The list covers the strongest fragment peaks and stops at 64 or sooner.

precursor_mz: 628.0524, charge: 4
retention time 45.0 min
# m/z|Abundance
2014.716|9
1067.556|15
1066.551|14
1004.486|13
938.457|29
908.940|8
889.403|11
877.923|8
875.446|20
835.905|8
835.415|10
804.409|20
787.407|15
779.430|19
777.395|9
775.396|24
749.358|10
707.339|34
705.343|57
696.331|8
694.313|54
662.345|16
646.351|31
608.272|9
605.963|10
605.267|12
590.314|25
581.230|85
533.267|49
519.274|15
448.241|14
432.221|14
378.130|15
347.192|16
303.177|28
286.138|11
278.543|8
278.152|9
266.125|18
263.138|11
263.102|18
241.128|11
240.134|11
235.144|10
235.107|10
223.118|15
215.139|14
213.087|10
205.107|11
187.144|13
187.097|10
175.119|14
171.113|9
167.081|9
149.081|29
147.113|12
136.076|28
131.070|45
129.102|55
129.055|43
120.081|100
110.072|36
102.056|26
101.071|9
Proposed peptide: HQEGEIFDTEKEKYEITEQR (confidence 0.99)
Modifications: none
Molecular formula: C108H165N29O40
Calculated mass: 2508.1769 Da
Precursor mass error: +1.4 ppm
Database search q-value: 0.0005
From protein: Large ribosomal subunit protein eL6 (RPL6, Q02878)
Protein positions: 227-246
Neutral mass: 2508.180 Da
Residues the ladder does not order: H1-Q2, E3-E5, F7-D8, T9-E10, K11-E12
Assignments: 101.071 -> immonium Q, 102.056 -> immonium E, 110.072 -> immonium H, 120.081 -> immonium F, 136.076 -> immonium Y, 175.119 -> y1, 187.144 -> int IT-CO, 215.139 -> int IT, 235.107 -> int FD-CO, 263.102 -> int FD, 266.125 -> b2, 303.177 -> y2, 432.221 -> y3, 533.267 -> y4, 581.230 -> b5, 605.963 -> y14(3+), 646.351 -> y5, 662.345 -> y10(2+), 694.313 -> b6, 775.396 -> y6, 777.395 -> y12(2+), 938.457 -> y7, 1066.551 -> y8, 1067.556 -> y8 isotope

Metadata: Organism(s): Homo sapiens. Sample details: strain: BT-549; material: cells (chromatin lysate); health: triple-negative breast cancer; medium: RPMI 1640 with 10% FBS; treatment: anti-FOXC1 pull-down; extract: RIME immunoprecipitation, on-bead tryptic digest. Protein digestion was performed with trypsin. The instrument was Q Exactive HF, and the fragmentation method was HCD.